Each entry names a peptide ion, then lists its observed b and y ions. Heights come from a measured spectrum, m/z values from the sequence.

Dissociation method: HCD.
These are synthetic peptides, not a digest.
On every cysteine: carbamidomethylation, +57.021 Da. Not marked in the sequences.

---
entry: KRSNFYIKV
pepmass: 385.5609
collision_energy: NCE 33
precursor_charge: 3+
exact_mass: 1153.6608
x: [118.086, 243.643, 246.181, 285.203, 317.177, 359.265, 372.235, 398.709, 486.278, 522.329, 633.347, 796.410, 909.494]
RelativeIntensity: [406, 62, 999, 62, 62, 281, 125, 125, 281, 156, 343, 562, 125]
ann: ["y1", "b4²⁺", "y2", "b2", "b5²⁺", "y3", "b3", "b6²⁺", "b4", "y4", "b5", "b6", "b7"]

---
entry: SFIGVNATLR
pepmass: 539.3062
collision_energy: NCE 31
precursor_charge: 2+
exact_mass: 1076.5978
x: [175.119, 235.108, 288.203, 348.192, 389.251, 405.213, 422.256, 460.288, 574.331, 673.399, 730.421, 843.505]
RelativeIntensity: [30, 470, 20, 40, 50, 60, 80, 60, 310, 110, 999, 410]
ann: ["y1", "b2", "y2", "b3", "y3", "b4", "y8²⁺", "y4", "y5", "y6", "y7", "y8"]

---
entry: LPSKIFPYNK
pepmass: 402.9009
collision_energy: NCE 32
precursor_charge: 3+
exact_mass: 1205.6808
x: [147.113, 211.144, 261.156, 424.219, 426.271, 455.263, 498.779, 521.272, 547.306, 668.340, 781.424, 909.519, 996.551]
RelativeIntensity: [200, 20, 450, 200, 230, 70, 70, 999, 120, 450, 200, 120, 200]
ann: ["y1", "b2", "y2", "y3", "b4", "y7²⁺", "y8²⁺", "y4", "y9²⁺", "y5", "y6", "y7", "y8"]

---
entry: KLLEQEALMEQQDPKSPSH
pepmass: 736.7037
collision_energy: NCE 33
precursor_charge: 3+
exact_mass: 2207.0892
x: [156.077, 242.186, 243.109, 278.148, 326.674, 340.162, 355.270, 384.188, 406.729, 427.194, 448.217, 463.271, 484.313, 512.246, 555.289, 576.768, 642.288, 652.341, 698.830, 734.348, 741.414, 767.368, 812.451, 895.427, 925.535, 1023.485, 1056.576, 1152.528, 1185.618, 1283.568, 1313.677]
RelativeIntensity: [999, 80, 190, 20, 519, 599, 110, 10, 40, 480, 10, 10, 60, 20, 110, 30, 30, 729, 10, 10, 90, 90, 190, 30, 220, 20, 80, 40, 40, 30, 10]
ann: ["y1", "b2", "y2", "y5²⁺", "y6²⁺", "y3", "b3", "y7²⁺", "b7²⁺", "y4", "y8²⁺", "b8²⁺", "b4", "y9²⁺", "y5", "y10²⁺", "y11²⁺", "y6", "y12²⁺", "y13²⁺", "b6", "y7", "b7", "y8", "b8", "y9", "b9", "y10", "b10", "y11", "b11"]

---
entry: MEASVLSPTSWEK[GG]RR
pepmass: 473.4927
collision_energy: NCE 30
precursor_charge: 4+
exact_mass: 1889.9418
x: [175.119, 261.090, 287.183, 332.127, 391.876, 419.159, 420.886, 444.744, 488.260, 518.228, 538.783, 544.294, 573.358, 587.310, 630.826, 687.368, 780.418]
RelativeIntensity: [40, 70, 20, 60, 220, 50, 20, 20, 120, 80, 290, 30, 20, 999, 559, 110, 10]
ann: ["y1", "b2", "y3²⁺", "b3", "y8³⁺", "b4", "y9³⁺", "y5²⁺", "y6²⁺", "b5", "y7²⁺", "y13³⁺", "y3", "y8²⁺", "y9²⁺", "y10²⁺", "y12²⁺"]

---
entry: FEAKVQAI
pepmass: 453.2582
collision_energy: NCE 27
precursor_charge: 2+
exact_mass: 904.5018
x: [132.102, 203.139, 277.118, 331.198, 348.155, 352.192, 387.711, 430.266, 476.250, 558.361, 575.319, 629.398, 703.377, 758.441, 774.414]
RelativeIntensity: [330, 210, 509, 80, 70, 30, 70, 60, 40, 100, 80, 999, 130, 330, 230]
ann: ["y1", "y2", "b2", "y3", "b3", "b6²⁺", "b7²⁺", "y4", "b4", "y5", "b5", "y6", "b6", "y7", "b7"]

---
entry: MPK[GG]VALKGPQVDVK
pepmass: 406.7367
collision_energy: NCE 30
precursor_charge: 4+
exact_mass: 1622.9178
x: [147.113, 229.101, 236.123, 246.181, 343.198, 361.208, 371.708, 435.756, 441.765, 460.277, 471.238, 492.298, 498.300, 527.816, 577.351, 588.335, 685.388, 739.413, 742.409, 754.428, 870.504, 983.588, 1054.625]
RelativeIntensity: [480, 40, 20, 999, 70, 160, 50, 170, 20, 190, 90, 120, 100, 210, 140, 60, 130, 20, 450, 30, 90, 20, 30]
ann: ["y1", "b2", "b3²⁺", "y2", "y6²⁺", "y3", "y7²⁺", "y8²⁺", "b7²⁺", "y4", "b3", "y9²⁺", "y13³⁺", "y10²⁺", "y11²⁺", "y5", "y6", "b13²⁺", "y7", "b6", "y8", "y9", "y10"]

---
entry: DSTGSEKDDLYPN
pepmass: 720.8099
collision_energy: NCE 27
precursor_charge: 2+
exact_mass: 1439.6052
x: [133.061, 230.114, 393.177, 705.305, 935.359, 1048.443, 1211.506]
RelativeIntensity: [20, 999, 50, 10, 20, 50, 170]
ann: ["y1", "y2", "y3", "b7", "b9", "b10", "b11"]

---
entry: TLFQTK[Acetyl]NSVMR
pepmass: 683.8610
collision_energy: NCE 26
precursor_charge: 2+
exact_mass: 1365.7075
x: [175.119, 215.139, 306.159, 362.207, 405.228, 439.232, 490.266, 492.260, 503.261, 576.795, 591.314, 606.303, 633.337, 761.419, 776.408, 877.456, 962.494, 1005.515, 1152.583]
RelativeIntensity: [130, 569, 150, 150, 70, 50, 70, 130, 140, 999, 50, 300, 50, 20, 360, 959, 20, 629, 669]
ann: ["y1", "b2", "y2", "b3", "y3", "y7²⁺", "b4", "y4", "y8²⁺", "y9²⁺", "b5", "y5", "y10²⁺", "b6", "y6", "y7", "b8", "y8", "y9"]